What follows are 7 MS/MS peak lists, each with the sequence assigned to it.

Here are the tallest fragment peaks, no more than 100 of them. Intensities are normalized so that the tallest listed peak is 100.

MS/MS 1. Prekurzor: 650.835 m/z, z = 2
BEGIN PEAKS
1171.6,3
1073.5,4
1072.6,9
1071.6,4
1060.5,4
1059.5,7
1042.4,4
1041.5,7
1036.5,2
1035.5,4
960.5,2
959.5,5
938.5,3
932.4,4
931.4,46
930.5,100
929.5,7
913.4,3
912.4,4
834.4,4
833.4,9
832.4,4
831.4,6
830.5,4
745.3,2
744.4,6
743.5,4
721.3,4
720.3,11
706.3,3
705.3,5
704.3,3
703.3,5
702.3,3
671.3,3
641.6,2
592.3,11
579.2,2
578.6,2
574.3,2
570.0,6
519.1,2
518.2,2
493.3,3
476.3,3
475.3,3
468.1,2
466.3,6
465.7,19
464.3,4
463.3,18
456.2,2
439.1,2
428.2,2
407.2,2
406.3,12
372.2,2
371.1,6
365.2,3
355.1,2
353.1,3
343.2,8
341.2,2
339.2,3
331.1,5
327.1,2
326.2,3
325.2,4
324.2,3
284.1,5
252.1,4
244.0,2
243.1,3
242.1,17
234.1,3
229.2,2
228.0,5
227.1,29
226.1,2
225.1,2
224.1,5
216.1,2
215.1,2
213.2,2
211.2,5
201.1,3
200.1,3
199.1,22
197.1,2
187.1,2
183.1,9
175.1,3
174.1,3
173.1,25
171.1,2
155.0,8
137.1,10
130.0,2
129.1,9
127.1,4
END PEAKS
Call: SGPEPLQEGPGPK(+8) 99%
Measured neutral mass: 1299.655 Da
Peak assignments: y1-18 (137.1), y1 (155.0), b3-18 (224.1), y2-18 (234.1), b3 (242.1), y2 (252.1), a4 (343.2), b4-18 (353.1), b4 (371.1), y4 (406.3), y4 iso1 (407.2), y5 (463.3), y5 iso1 (464.3), y9^2 (465.7), b5 (468.1), y6-18 (574.3), y6 (592.3), y7-18 (702.3), y7-17 (703.3), y7-17 iso1 (704.3), y7 (720.3), y7 iso1 (721.3), y8 (833.4), y8 iso1 (834.4), y9-18 (912.4), y9 (930.5), y9 iso1 (931.4), y10-18 (1041.5), y10 (1059.5), y10 iso1 (1060.5)

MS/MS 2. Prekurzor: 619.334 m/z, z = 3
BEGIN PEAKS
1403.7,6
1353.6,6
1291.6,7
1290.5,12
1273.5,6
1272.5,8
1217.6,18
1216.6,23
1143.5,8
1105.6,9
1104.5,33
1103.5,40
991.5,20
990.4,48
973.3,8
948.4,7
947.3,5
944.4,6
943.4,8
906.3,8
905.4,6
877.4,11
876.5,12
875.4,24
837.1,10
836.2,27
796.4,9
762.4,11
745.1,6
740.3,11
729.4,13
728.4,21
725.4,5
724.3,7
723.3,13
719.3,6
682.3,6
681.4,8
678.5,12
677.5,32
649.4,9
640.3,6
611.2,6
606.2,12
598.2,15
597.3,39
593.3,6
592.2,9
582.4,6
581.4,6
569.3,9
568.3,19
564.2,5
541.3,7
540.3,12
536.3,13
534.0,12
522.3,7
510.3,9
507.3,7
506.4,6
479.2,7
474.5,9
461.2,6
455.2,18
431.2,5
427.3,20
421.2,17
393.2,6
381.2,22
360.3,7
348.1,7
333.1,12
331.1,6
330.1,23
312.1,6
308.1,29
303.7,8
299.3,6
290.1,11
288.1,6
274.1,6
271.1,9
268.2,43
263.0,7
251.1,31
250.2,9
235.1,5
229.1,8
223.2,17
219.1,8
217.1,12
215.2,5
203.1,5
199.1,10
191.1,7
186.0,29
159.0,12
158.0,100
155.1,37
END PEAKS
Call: NAFGLHLIDFMSEILK(+8) 99%
Measured neutral mass: 1854.980 Da
Peak assignments: y1 (155.1), a2 (158.0), b2 (186.0), y2-18 (250.2), y2 (268.2), y5^2 (299.3), b3 (333.1), y3 (381.2), y4 (510.3), y5 (597.3), y5 iso1 (598.2), b6 (640.3), y11^2 (677.5), y6 (728.4), y6 iso1 (729.4), y13^2 (762.4), y14^2 (836.2), y7 (875.4), y7 iso1 (876.5), y8 (990.4), y8 iso1 (991.5), y9 (1103.5), y9 iso1 (1104.5), y10 (1216.6), y10 iso1 (1217.6), y11 (1353.6)

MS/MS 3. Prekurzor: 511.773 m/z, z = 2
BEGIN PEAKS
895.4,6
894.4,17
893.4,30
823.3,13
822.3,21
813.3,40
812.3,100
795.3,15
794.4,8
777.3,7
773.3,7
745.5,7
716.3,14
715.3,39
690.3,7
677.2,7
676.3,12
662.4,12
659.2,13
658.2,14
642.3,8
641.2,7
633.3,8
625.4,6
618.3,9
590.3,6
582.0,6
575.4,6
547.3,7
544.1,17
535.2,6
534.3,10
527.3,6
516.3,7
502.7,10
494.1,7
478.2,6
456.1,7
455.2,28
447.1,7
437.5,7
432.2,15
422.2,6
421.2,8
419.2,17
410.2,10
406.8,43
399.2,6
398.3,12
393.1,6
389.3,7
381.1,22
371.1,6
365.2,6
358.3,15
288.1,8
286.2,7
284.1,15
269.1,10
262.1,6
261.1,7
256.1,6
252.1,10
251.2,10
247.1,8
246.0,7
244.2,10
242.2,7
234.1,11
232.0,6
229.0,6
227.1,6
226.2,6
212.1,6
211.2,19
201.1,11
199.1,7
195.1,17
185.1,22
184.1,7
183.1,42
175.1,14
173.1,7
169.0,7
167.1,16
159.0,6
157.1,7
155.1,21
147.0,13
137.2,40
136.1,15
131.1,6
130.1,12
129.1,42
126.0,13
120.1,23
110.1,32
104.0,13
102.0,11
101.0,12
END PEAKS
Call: LPPPADYNK(+8) 99%
Measured neutral mass: 1021.531 Da
Peak assignments: Imm-Y (136.1), y1-18 (137.2), y1 (155.1), a2 (183.1), b2 (211.2), y2-18 (251.2), y2 (269.1), y6^2 (358.3), y7^2 (406.8), y3 (432.2), y8^2 (455.2), p-18^2 (502.7), y4 (547.3), y5 (618.3), y6 (715.3), y6 iso1 (716.3), y7-18 (794.4), y7-17 (795.3), y7 (812.3), y7 iso1 (813.3)

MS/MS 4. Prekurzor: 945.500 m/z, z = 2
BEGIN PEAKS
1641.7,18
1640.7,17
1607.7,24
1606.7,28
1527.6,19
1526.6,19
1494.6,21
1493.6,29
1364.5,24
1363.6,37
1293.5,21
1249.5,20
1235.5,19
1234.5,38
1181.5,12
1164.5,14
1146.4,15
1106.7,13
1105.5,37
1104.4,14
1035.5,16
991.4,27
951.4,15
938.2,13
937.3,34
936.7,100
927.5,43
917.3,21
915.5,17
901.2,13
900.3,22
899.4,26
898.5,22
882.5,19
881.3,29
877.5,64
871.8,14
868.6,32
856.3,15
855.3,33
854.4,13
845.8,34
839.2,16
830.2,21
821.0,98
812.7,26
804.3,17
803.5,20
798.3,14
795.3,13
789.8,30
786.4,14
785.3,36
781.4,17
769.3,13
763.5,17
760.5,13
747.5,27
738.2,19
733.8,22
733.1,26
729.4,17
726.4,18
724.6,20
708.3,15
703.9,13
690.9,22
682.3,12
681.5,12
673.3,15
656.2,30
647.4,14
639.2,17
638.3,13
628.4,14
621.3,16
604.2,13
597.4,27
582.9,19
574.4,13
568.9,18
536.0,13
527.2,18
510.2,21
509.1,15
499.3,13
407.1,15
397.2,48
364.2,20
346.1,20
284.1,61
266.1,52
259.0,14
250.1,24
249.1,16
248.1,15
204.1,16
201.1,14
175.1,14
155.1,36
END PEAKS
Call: K(+8)LNYEENK(+8)EESLLEK(+8) 99%
Measured neutral mass: 1888.985 Da
Peak assignments: y1 (155.1), b2 (250.1), y2-18 (266.1), y2 (284.1), b3-18 (346.1), b3 (364.2), y3 (397.2), y4 or b4-17 (510.2), b4 (527.2), y5 (597.4), b5-17 (639.2), b5 (656.2), y6-18 (708.3), y6 (726.4), b6 (785.3), b6 iso1 (786.4), y13^2 (821.0), y7 (855.3), y7 iso1 (856.3), b14^2 or y14-18^2 (868.6), y14^2 (877.5), b7-18 (881.3), b7-18 iso1 (882.5), b7 (899.4), p-18^2 (936.7), p-17^2 (937.3), y8 (991.4), b8 (1035.5), y9 (1105.5), y9 iso1 (1106.7), b9-18 (1146.4), b9 (1164.5), y10 (1234.5), y10 iso1 (1235.5), b10 (1293.5), y11 (1363.6), y11 iso1 (1364.5), b12 (1493.6), b12 iso1 (1494.6), y12 (1526.6), y12 iso1 (1527.6), b13 (1606.7), b13 iso1 (1607.7), y13 (1640.7), y13 iso1 (1641.7)

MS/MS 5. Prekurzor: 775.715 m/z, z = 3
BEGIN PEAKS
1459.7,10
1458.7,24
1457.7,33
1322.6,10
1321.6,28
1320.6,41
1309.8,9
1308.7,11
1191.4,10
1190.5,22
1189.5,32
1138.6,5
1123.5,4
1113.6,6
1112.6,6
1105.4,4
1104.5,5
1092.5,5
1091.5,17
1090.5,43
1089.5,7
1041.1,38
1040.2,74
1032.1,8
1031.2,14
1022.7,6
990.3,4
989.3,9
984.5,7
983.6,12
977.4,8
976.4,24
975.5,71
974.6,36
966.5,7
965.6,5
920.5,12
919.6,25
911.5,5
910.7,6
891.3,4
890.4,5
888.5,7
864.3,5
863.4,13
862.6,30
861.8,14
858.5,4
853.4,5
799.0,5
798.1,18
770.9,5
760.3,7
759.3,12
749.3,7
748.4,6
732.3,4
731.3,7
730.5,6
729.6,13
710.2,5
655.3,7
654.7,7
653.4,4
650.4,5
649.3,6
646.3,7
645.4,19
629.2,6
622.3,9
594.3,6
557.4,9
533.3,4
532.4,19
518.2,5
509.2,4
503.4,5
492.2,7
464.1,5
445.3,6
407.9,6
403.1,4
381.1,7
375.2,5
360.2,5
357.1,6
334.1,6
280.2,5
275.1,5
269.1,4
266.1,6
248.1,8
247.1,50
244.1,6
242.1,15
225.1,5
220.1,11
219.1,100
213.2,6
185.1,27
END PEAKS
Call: FVLQDGAHHMVDSNEISFIR(+10) 99%
Measured neutral mass: 2324.123 Da
Peak assignments: y1 (185.1), a2 (219.1), b2 (247.1), y2-18 (280.2), b3 (360.2), y3 (445.3), y4 (532.4), y4 iso1 (533.3), y5 (645.4), y5 iso1 (646.3), y12^2 (729.6), b7 (731.3), b7 iso1 (732.3), y13^2 (798.1), y15^2 (861.8), y16^2 (919.6), y17-18^2 (974.6), y8 (975.5), y8 iso1 (976.4), y17^2 (983.6), y18-18^2 (1031.2), y18^2 (1040.2), y19^2 (1089.5), y9 (1090.5), y9 iso1 (1091.5), y10 (1189.5), y10 iso1 (1190.5), y11 (1320.6), y11 iso1 (1321.6), y12 (1457.7), y12 iso1 (1458.7)

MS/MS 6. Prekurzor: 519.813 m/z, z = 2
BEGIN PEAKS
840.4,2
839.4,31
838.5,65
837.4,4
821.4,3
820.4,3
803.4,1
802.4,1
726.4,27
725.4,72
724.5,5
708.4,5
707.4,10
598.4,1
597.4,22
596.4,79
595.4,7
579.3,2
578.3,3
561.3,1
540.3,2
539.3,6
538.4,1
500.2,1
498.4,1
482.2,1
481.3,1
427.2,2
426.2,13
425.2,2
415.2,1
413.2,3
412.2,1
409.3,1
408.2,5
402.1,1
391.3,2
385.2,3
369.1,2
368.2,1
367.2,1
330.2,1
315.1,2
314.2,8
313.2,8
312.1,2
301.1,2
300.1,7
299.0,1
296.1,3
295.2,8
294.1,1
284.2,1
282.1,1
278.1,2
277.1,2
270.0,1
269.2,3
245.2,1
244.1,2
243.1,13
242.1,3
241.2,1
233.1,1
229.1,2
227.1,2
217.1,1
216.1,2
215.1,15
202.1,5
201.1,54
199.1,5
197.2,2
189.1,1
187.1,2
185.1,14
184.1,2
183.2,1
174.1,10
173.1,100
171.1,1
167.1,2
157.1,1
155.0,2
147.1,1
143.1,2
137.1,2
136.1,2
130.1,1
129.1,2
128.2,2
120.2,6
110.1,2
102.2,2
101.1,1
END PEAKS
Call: SLLEGLLQR(+10) 99%
Measured neutral mass: 1037.611 Da
Peak assignments: y1-18 (167.1), a2 (173.1), y1 (185.1), b2 (201.1), y2-18 (295.2), y2 (313.2), b3 (314.2), y3-18 (408.2), y3 (426.2), y3 iso1 (427.2), y4 (539.3), y4 iso1 (540.3), b6-18 (595.4), y5 (596.4), y5 iso1 (597.4), y6-18 (707.4), y6 (725.4), y7-18 (820.4), b8-17 (837.4), y7 (838.5), y7 iso1 (839.4)

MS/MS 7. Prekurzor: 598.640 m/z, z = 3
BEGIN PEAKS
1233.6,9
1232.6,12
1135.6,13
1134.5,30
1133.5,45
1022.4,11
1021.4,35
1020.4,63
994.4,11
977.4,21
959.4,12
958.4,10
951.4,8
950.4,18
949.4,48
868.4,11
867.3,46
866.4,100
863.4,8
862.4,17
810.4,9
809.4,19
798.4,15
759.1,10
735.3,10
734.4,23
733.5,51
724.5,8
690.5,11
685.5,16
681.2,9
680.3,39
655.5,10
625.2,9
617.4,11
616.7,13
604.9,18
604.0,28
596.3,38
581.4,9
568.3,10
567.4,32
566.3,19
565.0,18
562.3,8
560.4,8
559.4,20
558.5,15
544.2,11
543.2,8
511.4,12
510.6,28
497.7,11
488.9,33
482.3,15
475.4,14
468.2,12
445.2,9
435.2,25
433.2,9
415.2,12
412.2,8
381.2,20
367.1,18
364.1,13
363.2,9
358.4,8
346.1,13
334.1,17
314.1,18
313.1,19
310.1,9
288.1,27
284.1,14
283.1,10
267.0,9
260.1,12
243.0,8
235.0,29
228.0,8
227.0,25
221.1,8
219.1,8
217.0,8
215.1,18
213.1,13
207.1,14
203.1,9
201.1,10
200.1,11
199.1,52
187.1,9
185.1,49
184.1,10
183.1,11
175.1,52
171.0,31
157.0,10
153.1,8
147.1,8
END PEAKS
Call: TPESFVLASEHNTPVR(+10) 99%
Measured neutral mass: 1792.898 Da
Peak assignments: a2 (171.0), y1 (185.1), b2 (199.1), y2 (284.1), b3-18 (310.1), y3-18 (363.2), y3 (381.2), b4 (415.2), y8^2 (475.4), y4 (482.3), y9^2 (510.6), b5-18 (544.2), b5 (562.3), y10^2 (567.4), y5 (596.3), y12^2 (690.5), y6 (733.5), y6 iso1 (734.4), y14^2 (798.4), y7 (862.4), y7 iso1 (863.4), y8 (949.4), y8 iso1 (950.4), y9 (1020.4), y9 iso1 (1021.4), y10 (1133.5), y10 iso1 (1134.5), y11 (1232.6), y11 iso1 (1233.6)

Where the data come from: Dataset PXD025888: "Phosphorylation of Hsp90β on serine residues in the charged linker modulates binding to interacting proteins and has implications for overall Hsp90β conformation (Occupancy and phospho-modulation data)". Organism of origin: Homo sapiens. Data acquired on Orbitrap Fusion. Low-resolution MS/MS; allow 0.5 m/z on fragment masses.